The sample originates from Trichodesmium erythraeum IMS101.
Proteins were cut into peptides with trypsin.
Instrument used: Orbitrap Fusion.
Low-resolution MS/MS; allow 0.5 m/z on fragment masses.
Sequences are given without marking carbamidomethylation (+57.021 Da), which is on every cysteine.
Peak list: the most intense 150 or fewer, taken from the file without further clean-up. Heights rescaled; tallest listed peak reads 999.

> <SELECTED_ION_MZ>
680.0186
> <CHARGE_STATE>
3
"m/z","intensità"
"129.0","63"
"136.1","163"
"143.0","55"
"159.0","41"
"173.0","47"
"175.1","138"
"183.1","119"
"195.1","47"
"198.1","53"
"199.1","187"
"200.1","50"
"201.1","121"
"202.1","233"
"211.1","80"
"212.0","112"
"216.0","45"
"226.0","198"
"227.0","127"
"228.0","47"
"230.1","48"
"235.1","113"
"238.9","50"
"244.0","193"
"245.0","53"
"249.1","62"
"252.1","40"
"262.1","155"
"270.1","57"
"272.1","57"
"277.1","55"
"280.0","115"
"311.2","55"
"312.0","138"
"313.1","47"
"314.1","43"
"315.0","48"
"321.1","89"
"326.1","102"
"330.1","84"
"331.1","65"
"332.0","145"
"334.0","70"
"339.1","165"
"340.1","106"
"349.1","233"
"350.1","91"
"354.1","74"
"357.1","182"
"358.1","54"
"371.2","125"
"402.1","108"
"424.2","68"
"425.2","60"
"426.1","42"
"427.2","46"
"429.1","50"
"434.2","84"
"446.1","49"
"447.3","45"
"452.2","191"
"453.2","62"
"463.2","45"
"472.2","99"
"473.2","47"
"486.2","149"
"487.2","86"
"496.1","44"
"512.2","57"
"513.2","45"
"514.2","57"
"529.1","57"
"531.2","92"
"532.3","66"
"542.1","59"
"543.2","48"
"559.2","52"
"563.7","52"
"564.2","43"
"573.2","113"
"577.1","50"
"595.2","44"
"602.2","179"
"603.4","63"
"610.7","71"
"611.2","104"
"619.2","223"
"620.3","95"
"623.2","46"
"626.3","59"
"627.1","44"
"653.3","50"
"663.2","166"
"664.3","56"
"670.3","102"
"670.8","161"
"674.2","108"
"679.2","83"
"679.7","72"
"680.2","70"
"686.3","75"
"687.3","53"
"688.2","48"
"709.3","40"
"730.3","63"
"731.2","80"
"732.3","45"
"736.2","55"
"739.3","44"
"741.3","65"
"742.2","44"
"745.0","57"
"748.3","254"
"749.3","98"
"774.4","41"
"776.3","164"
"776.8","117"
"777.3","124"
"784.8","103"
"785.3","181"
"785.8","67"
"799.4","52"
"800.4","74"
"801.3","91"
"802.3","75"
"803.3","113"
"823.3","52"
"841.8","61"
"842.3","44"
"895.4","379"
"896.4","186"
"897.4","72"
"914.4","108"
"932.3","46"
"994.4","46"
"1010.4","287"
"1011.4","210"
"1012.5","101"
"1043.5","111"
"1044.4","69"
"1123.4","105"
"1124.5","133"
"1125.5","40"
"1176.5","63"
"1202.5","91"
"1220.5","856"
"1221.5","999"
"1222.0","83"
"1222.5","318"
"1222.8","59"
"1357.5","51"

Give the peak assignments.
y1 at 175.1, y3 at 371.2, y4 at 472.2, y5 at 619.2, y6 at 748.3, y7 at 895.4, y8 at 1010.4, y9 at 1123.4, y10 at 1220.5, y10(2+) at 611.2, y11 at 1357.5, y13(2+) at 785.3, b2 at 244.0, b3 at 357.1, y3-17 at 354.1, y6-18 at 730.3, y6-17 at 731.2, y10-18 at 1202.5, y11-18(2+) at 670.3, b2-18 at 226.0, b3-18 at 339.1, b4-18 at 452.2, b6-18 at 663.2, b7-17 at 801.3, a2 at 216.0, precursor-18(3+) at 674.2, b3 M+1 at 358.1, y5 M+1 at 620.3, y6-17 M+1 at 732.3, y6 M+1 at 749.3, y7 M+1 at 896.4, y8 M+1 at 1011.4

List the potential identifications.
QDIIPNHPIDFEFTPVR
Est. probability: 99%

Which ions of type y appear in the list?
y1, y3, y4, y5, y6, y7, y8, y9, y10, y11 and y13.

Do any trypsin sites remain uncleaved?
It has none.

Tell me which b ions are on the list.
b2 and b3.